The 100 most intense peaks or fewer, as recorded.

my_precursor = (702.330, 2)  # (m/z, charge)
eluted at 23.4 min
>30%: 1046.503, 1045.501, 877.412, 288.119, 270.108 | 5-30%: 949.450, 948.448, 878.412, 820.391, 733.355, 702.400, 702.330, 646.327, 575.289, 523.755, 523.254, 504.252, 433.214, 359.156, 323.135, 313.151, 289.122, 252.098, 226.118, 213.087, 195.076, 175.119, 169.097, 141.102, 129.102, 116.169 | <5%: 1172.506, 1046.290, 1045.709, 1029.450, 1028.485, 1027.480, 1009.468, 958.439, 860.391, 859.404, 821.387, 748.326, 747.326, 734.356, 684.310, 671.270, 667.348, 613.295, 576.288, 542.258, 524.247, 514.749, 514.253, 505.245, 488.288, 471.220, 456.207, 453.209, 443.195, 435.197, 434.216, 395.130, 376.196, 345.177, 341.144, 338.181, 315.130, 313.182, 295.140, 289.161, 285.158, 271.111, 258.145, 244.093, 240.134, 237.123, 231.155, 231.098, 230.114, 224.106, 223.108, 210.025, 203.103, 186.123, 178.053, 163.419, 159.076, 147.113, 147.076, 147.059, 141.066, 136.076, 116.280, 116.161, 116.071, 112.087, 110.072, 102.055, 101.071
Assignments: 175.12 (y1 +R) | 289.16 (y2 +N) | 376.20 (y3 +S) | 433.21 (y4 +G) | 504.25 (y5 +A) | 575.29 (y6 +A) | 646.33 (y7 +A) | 733.36 (y8 +S) | 820.39 (y9 +S) | 877.41 (y10 +G) | 948.45 (y11 +A) | 1045.50 (y12 +P) | 523.25 (y12²⁺) | 231.10 (b2 +(+42.01)-ST) | 288.12 (b3 +G) | 359.16 (b4 +A) | 456.21 (b5 +P) | 859.40 (y10-H2O) | 860.39 (y10-NH3) | 514.25 (y12-H2O²⁺) | 213.09 (b2-H2O) | 270.11 (b3-H2O) | 341.14 (b4-H2O) | 102.06 (a1) | 203.10 (a2) | 702.33 (p²⁺) | 141.07 (internal TG-H2O) | 141.10 (internal AP-CO) | 159.08 (internal TG) | 169.10 (internal AP) | 226.12 (internal GAP) | 230.11 (internal TGA) | 240.13 (internal APA) | 313.15 (internal PAGS) | 471.22 (internal PAGSSA) | 112.09 (imm(R-NH3)) | 271.11 (b3-H2O iso1) | 289.12 (b3 iso1) | 434.22 (y4 iso1) | 523.76 (y12²⁺ iso1) | 576.29 (y6 iso1) | 734.36 (y8 iso1) | 821.39 (y9 iso1) | 878.41 (y10 iso1) | 949.45 (y11 iso1) | 1046.50 (y12 iso1)
Putative peptide: (+42.01)-STGAPAGSSAAAGSNR [confident, 99%]
Modifications: acetylation on the N-terminus
Theoretical neutral mass: 1402.6437 Da
Measured neutral mass: 1402.645 Da

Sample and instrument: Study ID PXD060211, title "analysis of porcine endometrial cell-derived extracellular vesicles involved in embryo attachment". The sample was sourced from Sus scrofa domesticus. Sample conditions: strain: primary endometrial cells; material: extracellular vesicles from cell culture medium; medium: DMEM without fetal bovine serum. Peptides were generated by digestion with trypsin. Acquired on Q Exactive.